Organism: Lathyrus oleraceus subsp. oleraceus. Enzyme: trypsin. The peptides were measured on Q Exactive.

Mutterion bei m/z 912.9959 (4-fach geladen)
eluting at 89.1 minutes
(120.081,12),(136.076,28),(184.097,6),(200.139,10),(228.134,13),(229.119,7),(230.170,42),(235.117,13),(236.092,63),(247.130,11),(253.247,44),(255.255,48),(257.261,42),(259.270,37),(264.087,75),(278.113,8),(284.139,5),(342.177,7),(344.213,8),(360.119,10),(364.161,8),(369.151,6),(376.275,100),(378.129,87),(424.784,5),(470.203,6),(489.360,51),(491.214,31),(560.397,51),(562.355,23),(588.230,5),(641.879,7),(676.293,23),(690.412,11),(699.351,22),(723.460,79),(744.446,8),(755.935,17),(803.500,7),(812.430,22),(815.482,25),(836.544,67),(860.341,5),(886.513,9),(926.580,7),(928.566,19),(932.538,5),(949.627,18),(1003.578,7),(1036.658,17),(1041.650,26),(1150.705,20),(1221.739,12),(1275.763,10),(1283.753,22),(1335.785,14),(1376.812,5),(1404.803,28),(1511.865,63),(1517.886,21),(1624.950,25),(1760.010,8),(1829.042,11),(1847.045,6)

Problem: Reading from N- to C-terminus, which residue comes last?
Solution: K = lysine.

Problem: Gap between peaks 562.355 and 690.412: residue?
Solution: Difference 128.057, in line with glutamine (Q) (residue mass 128.059).

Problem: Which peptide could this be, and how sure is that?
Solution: [TMT6plex]-TTIAAGALLPHEIIESLGDGDGGEVAELQWK[TMT6plex]
How sure: near certain

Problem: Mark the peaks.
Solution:
ion	m/z
y1	376.275
intact tag	230.170
b12	1404.803
b9	1041.650
b7	815.482
y2	562.355
b13	1517.886
b8	928.566
b16-H2O	1829.042
y3	690.412
b11	1275.763
b15	1760.010
internal-PHE	364.161
b6	744.446
y4	803.500
y6	1003.578
b16	1847.045
y5	932.538
a12	1376.812

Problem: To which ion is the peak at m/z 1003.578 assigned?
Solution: m/z 1003.578 = y6; the last 6 residues (AELQWK), charge 1+.

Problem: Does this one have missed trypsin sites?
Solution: No missed cleavages.

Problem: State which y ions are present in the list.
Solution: y1, y2, y3, y4, y5 and y6.